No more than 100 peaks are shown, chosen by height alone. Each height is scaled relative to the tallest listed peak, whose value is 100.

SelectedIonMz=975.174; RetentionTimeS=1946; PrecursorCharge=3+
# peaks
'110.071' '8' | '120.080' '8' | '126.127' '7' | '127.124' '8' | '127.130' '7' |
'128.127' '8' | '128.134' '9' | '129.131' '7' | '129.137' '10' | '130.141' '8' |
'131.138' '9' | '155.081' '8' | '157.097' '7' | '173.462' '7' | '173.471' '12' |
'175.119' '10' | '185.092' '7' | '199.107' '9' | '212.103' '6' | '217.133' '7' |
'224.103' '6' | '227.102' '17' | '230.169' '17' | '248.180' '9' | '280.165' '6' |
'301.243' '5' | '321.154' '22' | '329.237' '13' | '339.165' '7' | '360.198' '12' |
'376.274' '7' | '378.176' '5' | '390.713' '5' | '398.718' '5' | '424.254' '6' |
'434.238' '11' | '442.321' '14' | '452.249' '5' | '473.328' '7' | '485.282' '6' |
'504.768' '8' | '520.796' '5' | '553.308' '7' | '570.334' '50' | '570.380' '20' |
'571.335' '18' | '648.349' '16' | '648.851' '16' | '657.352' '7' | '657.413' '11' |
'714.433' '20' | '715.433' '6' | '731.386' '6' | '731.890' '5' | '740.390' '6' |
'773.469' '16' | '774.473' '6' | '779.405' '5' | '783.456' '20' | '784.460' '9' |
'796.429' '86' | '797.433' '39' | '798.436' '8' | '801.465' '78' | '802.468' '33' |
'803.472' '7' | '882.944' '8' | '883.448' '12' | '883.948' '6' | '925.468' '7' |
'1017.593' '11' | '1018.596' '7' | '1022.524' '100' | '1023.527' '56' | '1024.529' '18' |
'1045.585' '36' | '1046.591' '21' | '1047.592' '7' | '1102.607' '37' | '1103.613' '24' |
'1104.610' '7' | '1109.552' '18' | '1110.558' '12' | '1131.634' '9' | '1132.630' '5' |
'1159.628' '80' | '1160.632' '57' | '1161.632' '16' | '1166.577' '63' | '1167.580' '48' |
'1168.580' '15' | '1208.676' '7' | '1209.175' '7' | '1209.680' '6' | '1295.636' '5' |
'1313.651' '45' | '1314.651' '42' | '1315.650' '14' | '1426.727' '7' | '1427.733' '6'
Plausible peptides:
* (+229.16)-VLQSGSPFGGPGPSLFGSPEPEPLGGAR 99%
Calculated mass: 2922.5079 Da
Matched intensity: 87%
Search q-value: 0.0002
Protein match: RING-type E3 ubiquitin transferase (CTHT_0029990, G0S8I3)
Protein positions: 144-171
Species: Chaetomium thermophilum
Observed mass: 2922.500 Da
Ion assignments:
120.080: Imm-F
126.127: reporter
127.124: reporter
127.130: reporter
128.127: reporter
128.134: reporter
129.131: reporter
129.137: reporter
130.141: reporter
131.138: reporter
155.081: internal-GP
157.097: internal-SP-CO
175.119: y1
185.092: internal-SP
199.107: internal-PE-CO
212.103: internal-GGP
227.102: internal-PE
230.169: whole tag
301.243: a1
329.237: b1
339.165: internal-PGPS
360.198: y4
398.718: y8++
442.321: b2
452.249: internal-PGPSL
553.308: y6-NH3
570.334: y6
570.380: b3
571.335: y6 13C
657.413: b4
714.433: b5
715.433: b5 13C
773.469: a6
774.473: a6 13C
779.405: y8-NH3
783.456: b6-H2O
784.460: b6-H2O 13C
796.429: y8
797.433: y8 13C
798.436: y8 13C2
801.465: b6
802.468: b6 13C
803.472: b6 13C2
882.944: y18++
883.448: y18++ 13C
883.948: y18++ 13C2
925.468: y9
1017.593: a8
1018.596: a8 13C
1022.524: y10
1023.527: y10 13C
1024.529: y10 13C2
1045.585: b8
1046.591: b8 13C
1047.592: b8 13C2
1102.607: b9
1103.613: b9 13C
1104.610: b9 13C2
1109.552: y11
1110.558: y11 13C
1131.634: a10
1132.630: a10 13C
1159.628: b10
1160.632: b10 13C
1161.632: b10 13C2
1166.577: y12
1167.580: y12 13C
1168.580: y12 13C2
1295.636: y13-H2O
1313.651: y13
1314.651: y13 13C
1315.650: y13 13C2
1426.727: y14
1427.733: y14 13C

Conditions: The sample material stems from Thermochaetoides thermophila. Sample details: strain: CGMCC 3.17990; material: mycelium; medium: CCM medium; time: 3 days growth; temperature: 30, 50 and 55 °C mixed in one TMT set; fraction: 14. The digesting enzyme was trypsin. Spectra were acquired by HCD fragmentation; the instrument was Q Exactive Plus.